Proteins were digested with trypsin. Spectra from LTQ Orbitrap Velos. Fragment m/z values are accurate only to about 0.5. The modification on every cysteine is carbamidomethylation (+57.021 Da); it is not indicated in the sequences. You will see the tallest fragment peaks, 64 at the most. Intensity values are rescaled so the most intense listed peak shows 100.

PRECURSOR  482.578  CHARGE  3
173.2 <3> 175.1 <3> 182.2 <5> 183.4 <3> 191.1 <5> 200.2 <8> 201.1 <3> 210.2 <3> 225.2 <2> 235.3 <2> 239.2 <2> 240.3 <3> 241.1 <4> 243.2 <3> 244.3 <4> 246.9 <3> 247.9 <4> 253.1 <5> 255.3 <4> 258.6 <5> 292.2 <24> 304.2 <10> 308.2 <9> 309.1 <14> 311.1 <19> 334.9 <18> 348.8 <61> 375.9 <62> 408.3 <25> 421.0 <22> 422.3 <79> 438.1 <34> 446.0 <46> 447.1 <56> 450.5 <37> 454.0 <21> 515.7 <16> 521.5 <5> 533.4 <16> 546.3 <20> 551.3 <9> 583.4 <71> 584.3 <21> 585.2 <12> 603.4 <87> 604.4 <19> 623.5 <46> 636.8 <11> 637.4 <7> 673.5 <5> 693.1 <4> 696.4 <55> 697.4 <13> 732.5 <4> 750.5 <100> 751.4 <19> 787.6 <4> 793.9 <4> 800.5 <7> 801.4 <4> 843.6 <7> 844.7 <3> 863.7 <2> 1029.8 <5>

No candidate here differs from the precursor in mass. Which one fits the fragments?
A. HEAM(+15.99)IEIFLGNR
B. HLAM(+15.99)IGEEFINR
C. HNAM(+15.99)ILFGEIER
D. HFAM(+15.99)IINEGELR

C fits best.

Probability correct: 98%
Peak annotations: {"175.1": "y1", "292.2": "b5^2+", "304.2": "y2", "348.8": "b6^2+", "375.9": "y6^2+", "422.3": "b7^2+", "450.5": "b8^2+", "515.7": "b9^2+", "546.3": "y4", "583.4": "b5", "584.3": "b5 M+1", "603.4": "y5", "604.4": "y5 M+1", "636.8": "b11^2+", "696.4": "b6", "697.4": "b6 M+1", "732.5": "y6-H2O", "750.5": "y6", "751.4": "y6 M+1", "843.6": "b7", "844.7": "b7 M+1", "863.7": "y7"}